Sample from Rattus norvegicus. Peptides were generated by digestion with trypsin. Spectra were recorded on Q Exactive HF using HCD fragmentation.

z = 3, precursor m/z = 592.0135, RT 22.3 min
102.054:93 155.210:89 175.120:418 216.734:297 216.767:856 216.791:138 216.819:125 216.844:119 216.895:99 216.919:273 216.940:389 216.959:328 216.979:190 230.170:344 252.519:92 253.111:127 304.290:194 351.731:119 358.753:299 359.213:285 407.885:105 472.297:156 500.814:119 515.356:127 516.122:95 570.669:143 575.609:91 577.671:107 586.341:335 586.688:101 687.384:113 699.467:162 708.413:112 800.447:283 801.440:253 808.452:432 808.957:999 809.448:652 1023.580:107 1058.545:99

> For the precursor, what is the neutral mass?
1773.019 Da, calculated as (m/z − 1.00728) × 3.

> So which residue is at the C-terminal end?
R (arginine).

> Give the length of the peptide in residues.
Residues: 11.

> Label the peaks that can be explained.
102.05 [E immonium]; 175.12 [y(1)]; 230.17 [cleaved tag]; 358.75 [y(4)^2]; 359.21 [b(1)]; 472.30 [b(2)]; 515.36 [y(2)-NH3]; 586.34 [b(3)]; 687.38 [b(4)]; 699.47 [y(4)-NH3]; 708.41 [y(10)^2]; 801.44 [b(5)]; 1058.55 [b(7)]

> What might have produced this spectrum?
(tmt)-EINTNQEALK(tmt)R
ID confidence: confident

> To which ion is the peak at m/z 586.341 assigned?
m/z 586.341 is due to b(3), that is, the first 3 residues (EIN), charge 1+.